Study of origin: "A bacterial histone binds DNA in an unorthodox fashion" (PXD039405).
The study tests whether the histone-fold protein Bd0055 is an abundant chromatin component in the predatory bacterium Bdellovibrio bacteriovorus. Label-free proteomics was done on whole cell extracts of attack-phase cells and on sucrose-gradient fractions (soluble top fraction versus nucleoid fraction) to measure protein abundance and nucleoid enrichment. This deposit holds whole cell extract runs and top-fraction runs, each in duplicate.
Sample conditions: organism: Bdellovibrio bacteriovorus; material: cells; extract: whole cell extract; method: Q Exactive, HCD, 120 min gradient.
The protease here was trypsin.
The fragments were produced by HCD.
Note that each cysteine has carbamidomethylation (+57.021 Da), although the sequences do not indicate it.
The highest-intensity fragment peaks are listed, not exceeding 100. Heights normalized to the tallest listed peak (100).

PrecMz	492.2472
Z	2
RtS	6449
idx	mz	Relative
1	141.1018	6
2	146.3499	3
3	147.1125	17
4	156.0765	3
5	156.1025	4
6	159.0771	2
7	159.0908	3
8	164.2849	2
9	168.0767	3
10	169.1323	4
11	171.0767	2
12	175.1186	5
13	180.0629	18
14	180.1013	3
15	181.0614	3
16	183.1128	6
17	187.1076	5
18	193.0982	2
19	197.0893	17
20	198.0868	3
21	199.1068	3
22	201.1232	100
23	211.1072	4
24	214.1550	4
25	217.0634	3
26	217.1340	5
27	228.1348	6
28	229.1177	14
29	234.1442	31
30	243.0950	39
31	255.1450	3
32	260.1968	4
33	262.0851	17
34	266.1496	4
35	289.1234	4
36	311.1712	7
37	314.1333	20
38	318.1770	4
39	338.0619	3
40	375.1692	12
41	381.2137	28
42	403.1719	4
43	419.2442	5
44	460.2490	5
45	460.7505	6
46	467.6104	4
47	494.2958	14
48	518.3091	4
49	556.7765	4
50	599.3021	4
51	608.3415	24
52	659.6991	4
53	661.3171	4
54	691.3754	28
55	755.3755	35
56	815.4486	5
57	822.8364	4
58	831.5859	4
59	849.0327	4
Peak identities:
201.1232	a2
755.3755	y6
234.1442	y2
381.2137	y3
691.3754	y6-CH4SO
608.3415	y5
147.1125	y1
262.0851	M[Oxidation]N internal
494.2958	y4
229.1177	b2
375.1692	LM[Oxidation]N internal
228.1348	NL internal
460.2490	parent-CH4SO++
211.1072	b2-H2O
Peptide: DLM[Oxidation]NLFSK (confidence 0.99)
Molecular formula: C43H70N10O14S | Calculated mass: 982.4794 Da | Mass error: +0.5 ppm | Intensity explained: 57% | Precursor neutral mass: 982.480 Da | Order not fixed by the main ion series: D1-L2